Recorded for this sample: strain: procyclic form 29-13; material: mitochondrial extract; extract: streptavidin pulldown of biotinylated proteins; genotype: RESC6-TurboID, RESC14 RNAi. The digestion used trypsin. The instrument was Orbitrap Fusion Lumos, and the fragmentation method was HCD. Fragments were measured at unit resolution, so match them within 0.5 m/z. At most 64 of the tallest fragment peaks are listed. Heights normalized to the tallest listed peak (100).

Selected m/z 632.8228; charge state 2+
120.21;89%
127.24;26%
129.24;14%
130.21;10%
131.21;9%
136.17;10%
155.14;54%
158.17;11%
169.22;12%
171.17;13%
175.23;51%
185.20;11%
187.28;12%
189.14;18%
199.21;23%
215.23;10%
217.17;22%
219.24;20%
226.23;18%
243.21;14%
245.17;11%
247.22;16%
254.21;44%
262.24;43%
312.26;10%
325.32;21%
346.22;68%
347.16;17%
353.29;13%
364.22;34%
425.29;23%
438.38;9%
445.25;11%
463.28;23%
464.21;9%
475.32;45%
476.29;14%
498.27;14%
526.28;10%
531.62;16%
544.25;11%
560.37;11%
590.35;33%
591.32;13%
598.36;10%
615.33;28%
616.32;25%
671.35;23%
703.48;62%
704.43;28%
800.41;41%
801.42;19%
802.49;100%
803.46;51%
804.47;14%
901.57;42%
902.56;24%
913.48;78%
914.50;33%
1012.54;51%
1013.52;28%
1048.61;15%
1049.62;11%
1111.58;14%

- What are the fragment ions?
  y6 802.49 | immonium F 120.21 | b3-H2O 346.22 | y5 703.48 | y1 175.23 | y6+i 803.46 | y3 475.32 | y7 901.57 | b3 364.22 | y4 590.35 | y5+i 704.43 | y7+i 902.56 | b4 463.28 | b2-H2O 199.21 | b2 217.17 | a2 189.14 | y8 1048.61 | y3+i 476.29 | y4+i 591.32 | b5-H2O 544.25 | y1-NH3 158.17 | y8+i 1049.62 | b4-H2O 445.25 | immonium Y 136.17 | y2 312.26 | b4+i 464.21

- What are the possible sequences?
    DTFVVLDYHR 99%

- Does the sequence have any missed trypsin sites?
  No, none.

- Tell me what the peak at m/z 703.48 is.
  The annotation at m/z 703.48 is y5, which stands for the last 5 residues (LDYHR), charge 1+.

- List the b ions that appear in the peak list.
  b2, b3 and b4.

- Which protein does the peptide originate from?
  Guide RNA binding protein (Tb11.01.4860, Q382K8), residues 97 to 106.